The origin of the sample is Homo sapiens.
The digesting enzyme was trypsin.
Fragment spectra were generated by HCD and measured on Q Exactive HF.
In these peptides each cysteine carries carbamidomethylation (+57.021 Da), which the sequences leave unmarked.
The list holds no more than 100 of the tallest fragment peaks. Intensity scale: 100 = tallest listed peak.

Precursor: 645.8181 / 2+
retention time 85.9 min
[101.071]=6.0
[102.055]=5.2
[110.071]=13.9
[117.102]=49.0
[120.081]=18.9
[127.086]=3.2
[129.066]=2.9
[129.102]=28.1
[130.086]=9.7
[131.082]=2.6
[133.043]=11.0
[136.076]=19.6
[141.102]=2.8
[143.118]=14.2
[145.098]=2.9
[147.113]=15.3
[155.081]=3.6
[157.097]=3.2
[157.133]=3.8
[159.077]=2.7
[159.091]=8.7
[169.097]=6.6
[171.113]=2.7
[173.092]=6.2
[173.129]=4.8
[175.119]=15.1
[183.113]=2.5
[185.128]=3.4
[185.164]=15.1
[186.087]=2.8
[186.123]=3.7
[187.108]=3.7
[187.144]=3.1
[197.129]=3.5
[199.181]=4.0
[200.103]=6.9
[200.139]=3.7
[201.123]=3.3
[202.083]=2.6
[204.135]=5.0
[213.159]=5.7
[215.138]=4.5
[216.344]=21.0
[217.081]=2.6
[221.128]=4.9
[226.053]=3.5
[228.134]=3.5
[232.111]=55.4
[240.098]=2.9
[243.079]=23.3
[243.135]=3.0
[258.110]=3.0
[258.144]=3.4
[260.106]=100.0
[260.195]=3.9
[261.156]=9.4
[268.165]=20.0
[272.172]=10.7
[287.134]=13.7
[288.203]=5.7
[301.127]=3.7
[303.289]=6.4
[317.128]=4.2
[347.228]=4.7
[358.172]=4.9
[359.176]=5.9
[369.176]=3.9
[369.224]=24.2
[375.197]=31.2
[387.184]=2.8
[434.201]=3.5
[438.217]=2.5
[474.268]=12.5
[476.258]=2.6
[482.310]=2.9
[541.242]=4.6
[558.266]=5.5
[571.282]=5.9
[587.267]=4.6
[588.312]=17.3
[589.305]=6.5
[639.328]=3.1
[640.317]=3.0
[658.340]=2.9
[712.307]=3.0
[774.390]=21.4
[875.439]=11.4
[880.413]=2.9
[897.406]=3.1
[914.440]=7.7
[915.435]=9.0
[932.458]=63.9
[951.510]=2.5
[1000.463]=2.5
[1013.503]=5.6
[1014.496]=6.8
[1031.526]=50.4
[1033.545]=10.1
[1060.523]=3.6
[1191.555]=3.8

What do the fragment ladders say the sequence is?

Charge 2+ and m/z 645.8181 put the neutral mass of the precursor at 1289.622 Da.

y series, read from the C-terminus, beginning at water plus a proton (19.018):
y1 147.113: +128.095 = K
y2 204.135: +57.022 = G
y3 261.156: +57.021 = G
y4 375.197: +114.041 = N
y5 474.268: +99.071 = V
y6 588.312: +114.044 = N
y7 774.390: +186.078 = W
y8 875.439: +101.049 = T
y9 932.458: +57.019 = G
y10 1031.526: +99.068 = V
y11 1191.555: +160.029 = C(+57.02)
From the last y ion to the intact peptide (MH+): 99.07 = V

b ladder as read from the N-terminus, with a proton (1.007) as the base:
b2 260.106: +259.099 = a gap that may be C(+57.02) + V, or M + Q (this step gives no order)
b3 359.176: +99.070 = V

Spectrum assigned to VCVGTWNVNGGK (calc. 1289.619 Da).

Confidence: confident
Annotated peaks:
y_1-H2O	129.102
y_1-NH3	130.086
internal GT-CO	131.082
imm(C(cam))	133.043
y_1	147.113
internal VG	157.097
internal GT	159.077
imm(W)	159.091
y_2-H2O	186.123
y_2-NH3	187.108
y_2	204.135
a_2	232.111
internal VGT	258.144
b_2	260.106
y_3	261.156
internal WN	301.127
internal CVG	317.128
y_4-NH3	358.172
b_3	359.176
y_4	375.197
y_8++	438.217
y_5	474.268
y_6-NH3	571.282
y_6	588.312
y_7	774.390
y_8	875.439
y_9-H2O	914.440
y_9-NH3	915.435
y_9	932.458
y_10-NH3	1014.496
y_10	1031.526
y_11	1191.555